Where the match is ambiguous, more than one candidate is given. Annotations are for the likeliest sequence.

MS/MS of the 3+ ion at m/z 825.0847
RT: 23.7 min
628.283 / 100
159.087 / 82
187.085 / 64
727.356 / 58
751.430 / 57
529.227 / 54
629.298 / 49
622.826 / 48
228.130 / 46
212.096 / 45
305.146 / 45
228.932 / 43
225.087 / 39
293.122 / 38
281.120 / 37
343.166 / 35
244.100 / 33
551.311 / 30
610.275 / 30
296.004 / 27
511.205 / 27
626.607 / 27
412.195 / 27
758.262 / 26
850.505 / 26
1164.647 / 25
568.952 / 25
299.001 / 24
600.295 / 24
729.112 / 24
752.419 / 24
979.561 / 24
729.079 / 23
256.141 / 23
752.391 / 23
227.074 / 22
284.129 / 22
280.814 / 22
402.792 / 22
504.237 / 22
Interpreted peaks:
412.195  internal-PWQ
551.311  y4+
600.295  a7+
610.275  b7-H2O+
622.826  y10-NH3++
628.283  b7+
727.356  b8+
751.430  y6+
850.505  y7+
1164.647  y9+
Proposed peptide: VVGGEDAVPNSWPWQVSLQYLK isolated at M+1 [0.85]; else something unlisted [0.15]
Modifications: none | Formula: C115H170N28O33 | Monoisotopic mass: 2471.2485 Da | Cleavages seen: 6 of 21 | Observed mass: 2472.232 Da (M+1 peak)

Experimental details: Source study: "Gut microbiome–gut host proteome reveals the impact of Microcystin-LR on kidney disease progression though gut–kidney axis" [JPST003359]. Experimental condition: treatment: microcystin-LR. Proteins were digested with trypsin.